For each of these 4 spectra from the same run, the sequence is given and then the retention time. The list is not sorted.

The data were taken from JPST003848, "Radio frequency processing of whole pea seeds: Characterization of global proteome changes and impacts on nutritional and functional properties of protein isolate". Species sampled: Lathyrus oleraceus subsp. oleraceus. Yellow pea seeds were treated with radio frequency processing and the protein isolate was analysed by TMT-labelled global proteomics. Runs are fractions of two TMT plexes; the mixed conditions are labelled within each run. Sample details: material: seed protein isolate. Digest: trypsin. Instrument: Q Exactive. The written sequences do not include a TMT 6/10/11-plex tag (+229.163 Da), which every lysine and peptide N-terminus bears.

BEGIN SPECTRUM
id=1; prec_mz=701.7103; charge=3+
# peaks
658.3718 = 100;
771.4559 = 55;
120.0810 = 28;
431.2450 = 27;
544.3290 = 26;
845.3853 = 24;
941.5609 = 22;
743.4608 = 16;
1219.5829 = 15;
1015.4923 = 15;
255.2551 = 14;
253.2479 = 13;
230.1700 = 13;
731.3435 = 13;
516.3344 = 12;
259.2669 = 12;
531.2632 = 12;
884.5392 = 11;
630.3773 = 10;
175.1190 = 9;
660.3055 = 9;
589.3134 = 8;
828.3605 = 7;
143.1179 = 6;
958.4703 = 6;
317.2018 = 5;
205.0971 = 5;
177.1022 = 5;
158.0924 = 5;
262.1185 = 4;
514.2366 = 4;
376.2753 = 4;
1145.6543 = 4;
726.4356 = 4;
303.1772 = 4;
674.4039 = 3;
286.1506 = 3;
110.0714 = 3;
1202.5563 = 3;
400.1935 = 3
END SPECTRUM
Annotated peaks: 175.1190: y(1), 303.1772: y(2), 531.2632: y(4), 660.3055: y(5), 731.3435: y(6), 845.3853: y(7), 958.4703: y(8), 1015.4923: y(9), 1219.5829: y(11), 317.2018: b(1), 431.2450: b(2), 544.3290: b(3), 658.3718: b(4), 771.4559: b(5), 884.5392: b(6), 941.5609: b(7), 1145.6543: b(9), 158.0924: y(1)-17, 286.1506: y(2)-17, 400.1935: y(3)-17, 514.2366: y(4)-17, 828.3605: y(7)-17, 1202.5563: y(11)-17, 516.3344: a(3), 630.3773: a(4), 743.4608: a(5), 177.1022: int(GF-28), 205.0971: int(GF), 262.1185: int(GFG), 120.0810: imm F, 230.1700: whole tag
Best match: SNLNLLGFGINAENNQR (0.99)
Eluted at 67.7 min

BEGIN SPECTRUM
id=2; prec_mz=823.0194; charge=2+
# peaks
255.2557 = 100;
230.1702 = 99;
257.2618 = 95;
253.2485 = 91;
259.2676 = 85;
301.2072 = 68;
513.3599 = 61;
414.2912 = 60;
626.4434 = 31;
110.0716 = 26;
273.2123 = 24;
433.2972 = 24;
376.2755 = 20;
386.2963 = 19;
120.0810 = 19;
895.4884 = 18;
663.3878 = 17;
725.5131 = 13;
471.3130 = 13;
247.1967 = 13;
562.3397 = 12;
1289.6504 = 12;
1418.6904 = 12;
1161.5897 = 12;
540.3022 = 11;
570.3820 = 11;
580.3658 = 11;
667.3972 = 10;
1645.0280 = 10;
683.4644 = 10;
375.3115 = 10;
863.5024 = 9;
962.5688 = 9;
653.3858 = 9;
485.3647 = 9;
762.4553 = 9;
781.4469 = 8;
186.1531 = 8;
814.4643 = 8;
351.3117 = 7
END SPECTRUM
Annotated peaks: 433.2972: y(2), 301.2072: b(1), 414.2912: b(2), 513.3599: b(3), 626.4434: b(4), 725.5131: b(5), 273.2123: a(1), 386.2963: a(2), 485.3647: a(3), 1645.0280: precursor, 230.1702: whole tag
Best match: AIVIVTVTEGKG (0.98)
Eluted at 63.6 min

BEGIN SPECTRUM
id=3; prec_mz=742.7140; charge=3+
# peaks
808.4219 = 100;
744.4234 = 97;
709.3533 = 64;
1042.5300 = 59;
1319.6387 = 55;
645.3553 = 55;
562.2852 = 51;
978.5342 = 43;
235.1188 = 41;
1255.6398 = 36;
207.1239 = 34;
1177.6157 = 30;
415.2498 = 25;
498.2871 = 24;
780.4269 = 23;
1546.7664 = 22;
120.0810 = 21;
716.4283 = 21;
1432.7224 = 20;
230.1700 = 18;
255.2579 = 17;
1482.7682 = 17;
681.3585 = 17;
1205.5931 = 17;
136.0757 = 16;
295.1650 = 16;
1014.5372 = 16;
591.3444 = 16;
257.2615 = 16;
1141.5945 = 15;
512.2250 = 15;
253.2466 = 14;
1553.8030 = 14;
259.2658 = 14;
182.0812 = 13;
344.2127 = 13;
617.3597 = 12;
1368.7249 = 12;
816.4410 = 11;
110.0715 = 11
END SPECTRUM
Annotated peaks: 182.0812: y(1), 295.1650: y(2), 344.2127: b(1), 415.2498: b(2), 562.2852: b(3), 709.3533: b(4), 808.4219: b(5), 1042.5300: b(7), 1205.5931: b(8), 1319.6387: b(9), 1432.7224: b(10), 1546.7664: b(11), 498.2871: b(3)-64, 645.3553: b(4)-64, 744.4234: b(5)-64, 978.5342: b(7)-64, 1141.5945: b(8)-64, 1255.6398: b(9)-64, 1368.7249: b(10)-64, 1482.7682: b(11)-64, 1553.8030: b(12)-64, 681.3585: a(4), 780.4269: a(5), 1014.5372: a(7), 207.1239: int(PH-28), 235.1188: int(PH), 512.2250: int(PHYN), 110.0715: imm H, 120.0810: imm F, 136.0757: imm Y, 230.1700: whole tag
Best match: NAM[Oxidation]FVPHYNLNANSIIY (0.99)
Eluted at 67.5 min

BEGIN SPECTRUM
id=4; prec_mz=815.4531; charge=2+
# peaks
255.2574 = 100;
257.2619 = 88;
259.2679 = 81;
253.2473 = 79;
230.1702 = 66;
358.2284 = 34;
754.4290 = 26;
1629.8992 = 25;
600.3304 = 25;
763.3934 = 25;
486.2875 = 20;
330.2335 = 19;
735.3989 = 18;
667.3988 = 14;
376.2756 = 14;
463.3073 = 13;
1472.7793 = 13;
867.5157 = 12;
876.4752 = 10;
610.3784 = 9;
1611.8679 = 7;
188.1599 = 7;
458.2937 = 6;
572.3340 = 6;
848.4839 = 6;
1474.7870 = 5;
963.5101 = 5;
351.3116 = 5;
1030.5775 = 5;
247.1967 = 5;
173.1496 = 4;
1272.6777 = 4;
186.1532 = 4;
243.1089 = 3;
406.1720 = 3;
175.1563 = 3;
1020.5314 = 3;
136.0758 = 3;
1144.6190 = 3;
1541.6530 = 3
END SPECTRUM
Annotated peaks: 376.2756: y(1), 463.3073: y(2), 610.3784: y(3), 667.3988: y(4), 754.4290: y(5), 867.5157: y(6), 1030.5775: y(7), 1144.6190: y(8), 1272.6777: y(9), 358.2284: b(1), 486.2875: b(2), 600.3304: b(3), 763.3934: b(4), 876.4752: b(5), 963.5101: b(6), 1020.5314: b(7), 330.2335: a(1), 458.2937: a(2), 572.3340: a(3), 735.3989: a(4), 848.4839: a(5), 1629.8992: precursor, 406.1720: int(QNY), 136.0758: imm Y, 230.1702: whole tag
Best match: QQNYLSGFSK (0.99)
Eluted at 49.7 min